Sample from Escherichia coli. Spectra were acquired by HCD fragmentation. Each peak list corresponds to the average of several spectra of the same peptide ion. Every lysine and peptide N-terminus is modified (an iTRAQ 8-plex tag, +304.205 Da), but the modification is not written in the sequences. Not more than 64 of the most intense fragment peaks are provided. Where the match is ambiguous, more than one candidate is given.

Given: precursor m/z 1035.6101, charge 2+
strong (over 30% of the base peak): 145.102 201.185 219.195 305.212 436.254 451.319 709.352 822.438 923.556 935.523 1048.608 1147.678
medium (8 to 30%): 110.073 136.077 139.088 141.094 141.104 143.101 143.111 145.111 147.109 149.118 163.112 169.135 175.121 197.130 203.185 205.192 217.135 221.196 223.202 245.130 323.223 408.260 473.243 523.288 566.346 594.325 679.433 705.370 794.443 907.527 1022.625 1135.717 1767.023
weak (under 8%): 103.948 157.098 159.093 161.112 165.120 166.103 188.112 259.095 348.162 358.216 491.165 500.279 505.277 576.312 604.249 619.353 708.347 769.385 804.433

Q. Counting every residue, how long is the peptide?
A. 13 residues in total.

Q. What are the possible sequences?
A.
1. MSADLLIVPFIDK (prob. 0.99)

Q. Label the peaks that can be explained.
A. 451.32 y1; 566.35 y2; 679.43 y3; 923.56 y5; 1022.63 y6; 1135.72 y7; 436.25 b1; 523.29 b2; 594.33 b3; 709.35 b4; 822.44 b5; 935.52 b6; 1048.61 b7; 1147.68 b8; 505.28 b2-H2O; 576.31 b3-H2O; 804.43 b5-H2O; 408.26 a1; 794.44 a5; 907.53 a6; 169.14 VP-CO internal; 197.13 VP internal; 217.14 PF-CO internal; 245.13 PF internal; 358.22 PFI internal; 473.24 PFID internal; 305.21 intact tag

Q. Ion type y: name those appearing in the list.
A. y1, y2, y3, y5, y6 and y7.

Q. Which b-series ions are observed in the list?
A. b1, b2, b3, b4, b5, b6, b7 and b8.

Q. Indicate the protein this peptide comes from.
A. Universal stress protein D (uspD, P0AAB8), residues 130 to 142.

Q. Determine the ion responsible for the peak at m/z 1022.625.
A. Peak at m/z 1022.625, assigned y6: the last 6 residues (VPFIDK), charge 1+.